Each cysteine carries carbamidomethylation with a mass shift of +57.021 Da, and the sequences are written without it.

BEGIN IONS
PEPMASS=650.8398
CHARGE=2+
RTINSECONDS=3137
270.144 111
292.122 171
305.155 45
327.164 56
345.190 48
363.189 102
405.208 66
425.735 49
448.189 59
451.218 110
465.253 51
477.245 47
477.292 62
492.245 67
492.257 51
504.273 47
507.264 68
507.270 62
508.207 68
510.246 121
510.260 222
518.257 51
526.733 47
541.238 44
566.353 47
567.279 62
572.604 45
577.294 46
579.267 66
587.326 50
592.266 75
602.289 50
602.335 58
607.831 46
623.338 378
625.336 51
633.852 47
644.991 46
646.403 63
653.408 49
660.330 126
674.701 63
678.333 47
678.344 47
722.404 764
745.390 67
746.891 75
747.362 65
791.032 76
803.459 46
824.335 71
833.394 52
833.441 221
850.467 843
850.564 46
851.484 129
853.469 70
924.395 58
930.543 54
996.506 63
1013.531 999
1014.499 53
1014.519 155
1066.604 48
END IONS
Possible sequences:
* SSIYQVIFESK (99%)
Elemental formula: C60H93N13O19 | Calculated mass: 1299.6711 Da | Error: -4.6 ppm | Explained intensity: 58% | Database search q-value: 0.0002 | Order taken from the database: S1-I3, E9-K11
Marked peaks: 270.14 -> b3-H2O, 363.19 -> y3, 425.74 -> y7++, 451.22 -> b4, 492.25 -> y4-H2O, 507.27 -> y8++, 510.26 -> y4, 579.27 -> b5, 623.34 -> y5, 660.33 -> b6-H2O, 678.34 -> b6, 722.40 -> y6, 833.44 -> y7-NH3, 850.47 -> y7, 996.51 -> y8-NH3, 1013.53 -> y8

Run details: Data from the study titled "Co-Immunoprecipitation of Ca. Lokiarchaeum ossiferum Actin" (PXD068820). Species sampled: Candidatus Lokiarchaeum ossiferum. Experimental condition: material: formaldehyde-crosslinked cell lysate; treatment: IgG beads (control); extract: immunoprecipitation, on-bead digest. Enzymatic digestion was performed using trypsin. Instrument of acquisition: timsTOF HT.